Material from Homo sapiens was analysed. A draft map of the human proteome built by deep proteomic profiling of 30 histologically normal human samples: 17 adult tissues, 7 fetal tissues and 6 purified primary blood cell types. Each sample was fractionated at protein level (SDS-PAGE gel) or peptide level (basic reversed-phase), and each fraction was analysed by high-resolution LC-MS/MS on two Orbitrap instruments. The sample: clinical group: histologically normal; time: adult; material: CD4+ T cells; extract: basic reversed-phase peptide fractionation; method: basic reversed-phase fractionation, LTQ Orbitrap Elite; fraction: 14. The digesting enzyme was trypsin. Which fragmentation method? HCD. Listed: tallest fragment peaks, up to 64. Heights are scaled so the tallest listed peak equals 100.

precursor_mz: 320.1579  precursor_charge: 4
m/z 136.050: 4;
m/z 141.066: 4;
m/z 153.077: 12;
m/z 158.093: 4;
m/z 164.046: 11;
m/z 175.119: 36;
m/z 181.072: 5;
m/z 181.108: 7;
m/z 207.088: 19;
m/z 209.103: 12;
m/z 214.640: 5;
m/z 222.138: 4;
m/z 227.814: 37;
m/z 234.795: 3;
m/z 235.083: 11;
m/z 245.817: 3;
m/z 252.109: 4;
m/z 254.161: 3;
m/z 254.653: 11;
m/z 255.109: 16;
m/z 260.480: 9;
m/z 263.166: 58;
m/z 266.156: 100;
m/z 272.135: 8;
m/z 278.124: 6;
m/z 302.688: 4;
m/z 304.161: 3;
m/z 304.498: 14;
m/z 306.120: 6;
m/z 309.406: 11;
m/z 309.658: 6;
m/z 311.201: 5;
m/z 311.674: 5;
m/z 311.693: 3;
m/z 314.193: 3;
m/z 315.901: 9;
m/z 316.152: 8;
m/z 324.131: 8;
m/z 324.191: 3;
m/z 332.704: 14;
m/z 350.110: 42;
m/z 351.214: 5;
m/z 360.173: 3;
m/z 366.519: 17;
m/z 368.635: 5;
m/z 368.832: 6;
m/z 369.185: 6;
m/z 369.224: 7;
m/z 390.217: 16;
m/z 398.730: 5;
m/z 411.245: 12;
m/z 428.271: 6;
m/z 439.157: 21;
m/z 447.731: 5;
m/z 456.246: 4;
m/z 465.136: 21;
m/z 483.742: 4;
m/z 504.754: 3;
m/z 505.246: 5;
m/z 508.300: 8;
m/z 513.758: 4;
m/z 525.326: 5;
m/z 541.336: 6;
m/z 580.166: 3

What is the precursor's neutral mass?
The m/z less the proton mass (1.00728), all multiplied by 4, is 1276.602 Da.

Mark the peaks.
{"y1 +R": 175.119, "y3 +PR": 428.271, "y3^2": 214.640, "y4 +P": 525.326, "y4^2": 263.166, "y5^3 +R": 227.814, "y6^2 +D": 398.730, "y6^3": 266.156, "y7^2 +D": 456.246, "y7^3": 304.498, "y8^2 +D": 513.758, "y9^3 +A": 366.519, "b1 +(carb)-H": 181.072, "b2 +A": 252.109, "y1-17": 158.093, "y2-17": 314.193, "y3-17": 411.245, "y4-17": 508.300, "y4-17^2": 254.653, "y5-17^2": 332.704, "y6-17^2": 390.217, "y7-17^2": 447.731, "y8-18^2": 504.754, "y8-17^2": 505.246, "b6-17^2": 368.635, "a1": 153.077, "precursor-17^4": 315.901, "RP internal": 254.161, "DR internal": 272.135, "RPP internal": 351.214, "DRP internal": 369.185, "precursor-17^4 M+1": 316.152}

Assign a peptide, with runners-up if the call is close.
(carb)-HADDDRPPRR, almost certain, 99%

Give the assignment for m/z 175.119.
It is y1 at m/z 175.119: the last residue (R), charge 1+.